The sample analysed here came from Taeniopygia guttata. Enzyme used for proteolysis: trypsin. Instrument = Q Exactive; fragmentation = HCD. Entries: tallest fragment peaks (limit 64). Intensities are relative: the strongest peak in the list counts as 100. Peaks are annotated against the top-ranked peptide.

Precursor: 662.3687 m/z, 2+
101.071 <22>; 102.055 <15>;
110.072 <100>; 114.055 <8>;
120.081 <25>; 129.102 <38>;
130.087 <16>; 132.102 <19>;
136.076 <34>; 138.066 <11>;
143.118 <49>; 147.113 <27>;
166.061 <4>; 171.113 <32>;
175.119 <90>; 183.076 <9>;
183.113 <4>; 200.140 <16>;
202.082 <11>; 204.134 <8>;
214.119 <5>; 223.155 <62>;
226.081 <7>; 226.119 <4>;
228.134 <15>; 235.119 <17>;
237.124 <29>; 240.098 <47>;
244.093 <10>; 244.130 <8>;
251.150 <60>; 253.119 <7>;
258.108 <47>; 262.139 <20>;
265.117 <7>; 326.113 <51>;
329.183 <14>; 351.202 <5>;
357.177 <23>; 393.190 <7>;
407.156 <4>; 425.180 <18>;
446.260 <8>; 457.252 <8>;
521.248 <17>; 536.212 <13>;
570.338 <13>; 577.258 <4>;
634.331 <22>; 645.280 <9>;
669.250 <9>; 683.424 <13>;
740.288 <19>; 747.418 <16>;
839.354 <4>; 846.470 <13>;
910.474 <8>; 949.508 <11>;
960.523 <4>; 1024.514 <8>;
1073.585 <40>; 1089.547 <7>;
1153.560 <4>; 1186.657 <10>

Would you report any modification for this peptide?
No, none to report.

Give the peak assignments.
147.113 y(1) | 262.139 y(2) | 446.260 y(4) | 1073.585 y(11) | 1186.657 y(12) | 251.150 b(2) | 949.508 b(10) | 129.102 y(1)-18 | 130.087 y(1)-17 | 244.130 y(2)-18 | 223.155 a(2) | 228.134 internal LGG | 102.055 immonium E | 110.072 immonium H

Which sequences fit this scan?
HLGGLGLTEAIDK (99%)

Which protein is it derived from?
Serpin H1 (SERPINH1, A0A674H9X0), residues 475 to 487.

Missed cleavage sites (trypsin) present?
Zero missed sites.